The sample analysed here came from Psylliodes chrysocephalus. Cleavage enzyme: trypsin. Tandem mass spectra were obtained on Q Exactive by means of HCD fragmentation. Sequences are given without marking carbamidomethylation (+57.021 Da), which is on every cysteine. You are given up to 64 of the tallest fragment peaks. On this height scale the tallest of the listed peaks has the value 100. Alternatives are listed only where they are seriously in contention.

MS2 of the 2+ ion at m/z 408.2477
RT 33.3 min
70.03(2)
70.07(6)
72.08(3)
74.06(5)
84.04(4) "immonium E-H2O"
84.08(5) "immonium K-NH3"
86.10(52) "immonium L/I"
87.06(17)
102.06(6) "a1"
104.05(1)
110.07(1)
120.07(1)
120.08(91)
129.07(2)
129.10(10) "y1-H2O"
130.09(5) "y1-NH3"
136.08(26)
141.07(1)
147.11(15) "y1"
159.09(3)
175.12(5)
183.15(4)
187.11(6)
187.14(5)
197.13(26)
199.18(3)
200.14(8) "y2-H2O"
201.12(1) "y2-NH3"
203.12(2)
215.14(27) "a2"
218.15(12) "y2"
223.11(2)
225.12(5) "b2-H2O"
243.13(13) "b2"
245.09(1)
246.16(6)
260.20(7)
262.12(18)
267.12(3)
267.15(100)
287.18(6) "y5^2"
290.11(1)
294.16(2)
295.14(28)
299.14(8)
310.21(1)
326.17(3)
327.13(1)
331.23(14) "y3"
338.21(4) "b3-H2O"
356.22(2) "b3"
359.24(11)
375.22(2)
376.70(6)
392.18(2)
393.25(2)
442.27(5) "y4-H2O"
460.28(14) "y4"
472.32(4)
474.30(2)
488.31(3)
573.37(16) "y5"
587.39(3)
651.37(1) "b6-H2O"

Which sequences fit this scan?
ELLELAK, 95%

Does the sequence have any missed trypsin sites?
Zero missed sites.

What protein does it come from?
Spectrin beta chain (PSYICH_LOCUS1264, A0A9P0CIG6), residues 829 to 835; it is shared, with other genes numbering 3.

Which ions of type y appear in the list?
y1, y2, y3, y4 and y5.